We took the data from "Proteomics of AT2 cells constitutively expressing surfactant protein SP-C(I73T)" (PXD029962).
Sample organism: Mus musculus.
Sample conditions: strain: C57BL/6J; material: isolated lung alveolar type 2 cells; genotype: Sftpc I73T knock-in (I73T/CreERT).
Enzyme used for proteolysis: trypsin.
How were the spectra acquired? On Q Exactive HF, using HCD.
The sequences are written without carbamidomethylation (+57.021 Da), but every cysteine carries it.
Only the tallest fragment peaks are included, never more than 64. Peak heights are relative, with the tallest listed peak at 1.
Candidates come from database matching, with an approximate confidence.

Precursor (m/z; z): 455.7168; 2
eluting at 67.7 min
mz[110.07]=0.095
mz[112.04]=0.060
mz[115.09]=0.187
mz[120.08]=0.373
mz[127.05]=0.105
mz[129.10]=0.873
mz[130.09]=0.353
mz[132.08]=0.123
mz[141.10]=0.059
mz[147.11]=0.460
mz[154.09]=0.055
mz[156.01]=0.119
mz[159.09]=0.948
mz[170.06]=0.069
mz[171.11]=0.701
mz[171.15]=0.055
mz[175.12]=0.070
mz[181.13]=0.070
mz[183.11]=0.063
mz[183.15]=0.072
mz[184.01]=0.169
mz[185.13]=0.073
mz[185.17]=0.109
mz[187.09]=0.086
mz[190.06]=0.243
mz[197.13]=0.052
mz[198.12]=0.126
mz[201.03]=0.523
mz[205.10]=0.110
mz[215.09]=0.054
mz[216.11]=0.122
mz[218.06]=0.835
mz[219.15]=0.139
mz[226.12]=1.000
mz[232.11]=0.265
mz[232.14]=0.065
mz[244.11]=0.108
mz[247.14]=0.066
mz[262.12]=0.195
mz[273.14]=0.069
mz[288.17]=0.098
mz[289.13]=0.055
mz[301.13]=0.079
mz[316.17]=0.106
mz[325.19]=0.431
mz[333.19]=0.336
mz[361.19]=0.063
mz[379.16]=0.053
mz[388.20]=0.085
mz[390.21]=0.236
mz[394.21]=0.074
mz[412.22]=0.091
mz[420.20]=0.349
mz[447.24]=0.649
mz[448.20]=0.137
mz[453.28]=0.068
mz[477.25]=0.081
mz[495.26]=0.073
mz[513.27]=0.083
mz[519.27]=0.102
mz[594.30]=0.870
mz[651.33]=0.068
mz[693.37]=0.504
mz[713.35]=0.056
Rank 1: GCVFGGWK
Estimated probability: 0.99
Lower-ranked matches: none
PTMs: only the fixed ones
Elemental formula: C42H59N11O10S
Explained intensity: 56%
Backbone bonds with an ion: 6 of 7
Protein's organism: Mus musculus
Neutral mass: 909.419 Da
Stretches of unproven order: G1-C2
Fragment annotation:
immonium F: 120.08
y1-H2O+: 129.10
y1-NH3+: 130.09
y1+: 147.11
immonium W: 159.09
a2+: 190.06
int. FG: 205.10
int. GW-CO: 216.11
b2+: 218.06
int. VF-CO: 219.15
int. GW: 244.11
int. VF: 247.14
int. FGG: 262.12
a3+: 289.13
int. GGW: 301.13
y2-NH3+: 316.17
y2+: 333.19
int. VFGG: 361.19
y3+: 390.21
y4+: 447.24
int. FGGW: 448.20
y5+: 594.30
y6+: 693.37